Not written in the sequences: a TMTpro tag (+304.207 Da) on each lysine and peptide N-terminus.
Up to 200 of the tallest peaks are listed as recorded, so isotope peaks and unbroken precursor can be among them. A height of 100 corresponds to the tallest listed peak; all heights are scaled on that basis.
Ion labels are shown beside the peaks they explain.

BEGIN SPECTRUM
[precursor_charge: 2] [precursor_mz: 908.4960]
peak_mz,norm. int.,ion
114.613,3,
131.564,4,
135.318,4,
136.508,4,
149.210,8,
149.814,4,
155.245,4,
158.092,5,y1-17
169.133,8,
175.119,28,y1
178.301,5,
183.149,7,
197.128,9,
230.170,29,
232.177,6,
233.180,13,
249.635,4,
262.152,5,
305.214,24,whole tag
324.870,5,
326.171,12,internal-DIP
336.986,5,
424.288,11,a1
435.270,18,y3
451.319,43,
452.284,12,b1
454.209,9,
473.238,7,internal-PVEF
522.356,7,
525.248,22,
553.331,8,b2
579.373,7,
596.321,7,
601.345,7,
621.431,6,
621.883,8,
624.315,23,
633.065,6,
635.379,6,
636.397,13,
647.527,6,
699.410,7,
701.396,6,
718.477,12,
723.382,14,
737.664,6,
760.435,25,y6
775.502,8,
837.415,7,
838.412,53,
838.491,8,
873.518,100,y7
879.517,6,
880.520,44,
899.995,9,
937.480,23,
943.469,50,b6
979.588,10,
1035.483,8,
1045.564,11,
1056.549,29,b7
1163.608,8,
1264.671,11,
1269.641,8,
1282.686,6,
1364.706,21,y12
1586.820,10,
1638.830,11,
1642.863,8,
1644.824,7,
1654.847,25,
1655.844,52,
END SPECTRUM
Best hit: FTTSSDIPVEFIR
Confidence: 0.99
Formula: C77[13C]7H131N17[15N]2O25
Monoisotopic mass: 1814.9739 Da
Share of listed intensity explained: 34%
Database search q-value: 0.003
Taxon: Mus musculus
Observed mass: 1814.977 Da
Residues whose order the peaks leave open: T3-D6, P8-E10, F11-I12

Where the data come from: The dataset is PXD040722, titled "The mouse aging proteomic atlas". The material is from Mus musculus. Experimental condition: strain: C57BL/6J; genotype: wild type; mixed in run: ages 6, 15, 24 and 30 months. The protease here was trypsin. The peptides were measured on Orbitrap Fusion Lumos.